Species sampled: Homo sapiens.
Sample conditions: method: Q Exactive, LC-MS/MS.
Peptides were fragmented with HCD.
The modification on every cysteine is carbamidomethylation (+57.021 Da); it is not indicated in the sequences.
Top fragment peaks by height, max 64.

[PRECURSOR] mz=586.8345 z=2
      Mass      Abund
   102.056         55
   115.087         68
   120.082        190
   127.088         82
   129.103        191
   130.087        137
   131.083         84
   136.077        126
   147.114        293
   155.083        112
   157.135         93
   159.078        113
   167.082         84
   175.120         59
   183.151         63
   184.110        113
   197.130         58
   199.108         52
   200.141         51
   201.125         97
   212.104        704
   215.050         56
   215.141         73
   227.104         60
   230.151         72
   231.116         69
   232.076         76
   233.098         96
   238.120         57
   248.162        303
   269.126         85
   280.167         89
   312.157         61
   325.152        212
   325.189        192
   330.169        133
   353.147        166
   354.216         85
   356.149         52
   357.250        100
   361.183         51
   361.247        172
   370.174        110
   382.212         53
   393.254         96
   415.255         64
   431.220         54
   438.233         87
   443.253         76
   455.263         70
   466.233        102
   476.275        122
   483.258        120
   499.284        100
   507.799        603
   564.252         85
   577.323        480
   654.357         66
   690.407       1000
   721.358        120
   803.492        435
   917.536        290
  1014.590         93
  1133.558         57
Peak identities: y1 = 147.114 | y2 = 248.162 | y3 = 361.247 | y4 = 476.275 | y5 = 577.323 | y6 = 690.407 | y7 = 803.492 | y8 = 917.536 | y9 = 1014.590 | y9++ = 507.799 | b2 = 159.078 | b4 = 370.174 | b5 = 483.258 | y1-H2O = 129.103 | y1-NH3 = 130.087 | y2-H2O = 230.151 | y9-NH3++ = 499.284 | b3-H2O = 238.120 | b4-NH3 = 353.147 | b5-NH3 = 466.233 | a2 = 131.083 | a5 = 455.263 | internal-GP-CO = 127.088 | internal-GP = 155.083 | internal-PN-CO = 184.110 | internal-LT-H2O = 197.130 | internal-PN = 212.104 | internal-LT = 215.141 | internal-GPN = 269.126 | internal-LTD-H2O = 312.157 | internal-PNI = 325.189 | internal-LTD = 330.169 | internal-GPNI = 382.212 | internal-ILTD = 443.253
Best hit: TGPNILTDITK
Reliability: high
Alternative assignments: none close
Modified residues: none; Chemical formula: C51H89N13O18; Monoisotopic mass: 1171.6449 Da; Mass error: +8.2 ppm; Bonds covered: 9 of 10